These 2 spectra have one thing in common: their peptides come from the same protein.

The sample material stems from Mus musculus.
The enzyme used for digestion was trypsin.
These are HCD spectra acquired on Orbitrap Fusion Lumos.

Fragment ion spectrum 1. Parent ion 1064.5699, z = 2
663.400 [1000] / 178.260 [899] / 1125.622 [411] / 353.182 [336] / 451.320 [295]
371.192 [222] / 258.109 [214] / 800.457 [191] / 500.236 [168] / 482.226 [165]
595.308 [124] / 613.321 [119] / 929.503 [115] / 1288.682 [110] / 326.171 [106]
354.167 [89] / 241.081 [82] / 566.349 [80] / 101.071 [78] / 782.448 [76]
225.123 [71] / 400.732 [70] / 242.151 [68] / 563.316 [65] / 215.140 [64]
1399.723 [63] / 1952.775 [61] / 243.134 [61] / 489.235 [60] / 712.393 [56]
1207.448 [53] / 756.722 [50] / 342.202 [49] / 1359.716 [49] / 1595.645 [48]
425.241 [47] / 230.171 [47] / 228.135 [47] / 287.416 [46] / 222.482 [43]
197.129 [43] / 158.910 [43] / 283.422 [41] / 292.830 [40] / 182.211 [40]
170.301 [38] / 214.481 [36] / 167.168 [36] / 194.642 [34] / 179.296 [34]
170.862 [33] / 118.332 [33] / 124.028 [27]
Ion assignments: 451.320 = y1 | 566.349 = y2 | 663.400 = y3 | 800.457 = y4 | 929.503 = y5 | 1125.622 = y7 | 563.316 = y7²⁺ | 1288.682 = y8 | 243.134 = b2 | 371.192 = b3 | 500.236 = b4 | 613.321 = b5 | 712.393 = b6 | 782.448 = y4-H2O | 1399.723 = y9-NH3 | 225.123 = b2-H2O | 353.182 = b3-H2O | 354.167 = b3-NH3 | 482.226 = b4-H2O | 595.308 = b5-H2O | 215.140 = a2 | 197.129 = int PV | 228.135 = int VQ | 242.151 = int LQ | 258.109 = int QE | 326.171 = int PVE | 342.202 = int ELV | 489.235 = int YPVE | 101.071 = Q immonium
Best candidate: ELQELVQYPVEHPDK(tmtpro)
Est. probability: 0.99

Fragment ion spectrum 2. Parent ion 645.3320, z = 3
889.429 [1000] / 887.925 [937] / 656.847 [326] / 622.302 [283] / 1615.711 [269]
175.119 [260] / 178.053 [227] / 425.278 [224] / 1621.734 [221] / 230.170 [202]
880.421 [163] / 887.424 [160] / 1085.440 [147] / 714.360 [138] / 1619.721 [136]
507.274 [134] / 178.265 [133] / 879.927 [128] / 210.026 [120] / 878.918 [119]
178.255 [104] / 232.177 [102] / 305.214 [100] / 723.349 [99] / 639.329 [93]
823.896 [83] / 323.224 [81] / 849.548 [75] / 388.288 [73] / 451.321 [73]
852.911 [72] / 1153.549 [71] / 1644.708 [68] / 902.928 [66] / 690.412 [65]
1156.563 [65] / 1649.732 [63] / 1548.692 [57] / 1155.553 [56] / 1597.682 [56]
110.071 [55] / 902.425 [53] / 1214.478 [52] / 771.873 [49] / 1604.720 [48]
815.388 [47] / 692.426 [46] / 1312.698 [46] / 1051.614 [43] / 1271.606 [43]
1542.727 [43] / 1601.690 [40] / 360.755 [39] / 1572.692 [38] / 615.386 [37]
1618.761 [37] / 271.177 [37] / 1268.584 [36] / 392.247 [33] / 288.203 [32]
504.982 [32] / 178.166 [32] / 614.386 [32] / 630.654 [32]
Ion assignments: 175.119 = y1 | 288.203 = y2 | 360.755 = y3²⁺ | 849.548 = y4 | 425.278 = y4²⁺ | 1051.614 = y6 | 1312.698 = y8 | 656.847 = y8²⁺ | 714.360 = y9²⁺ | 1542.727 = y10 | 771.873 = y10²⁺ | 392.247 = b1 | 507.274 = b2 | 622.302 = b3 | 723.349 = b4 | 1085.440 = b7 | 1214.478 = b8 | 823.896 = b9²⁺ | 271.177 = y2-NH3 | 815.388 = b9-NH3²⁺ | 639.329 = parent-H2O³⁺ | 305.214 = tag ion
Best candidate: (tmtpro)-SDDTC(cam)SDEK(tmtpro)IR
Est. probability: 0.99

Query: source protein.
Transitional endoplasmic reticulum ATPase (Vcp, Q01853).

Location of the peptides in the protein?
SDDTCSDEKIR (73-83), ELQELVQYPVEHPDK (488-502).

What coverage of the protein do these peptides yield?
The covered part amounts to 26 of 806 residues (3%).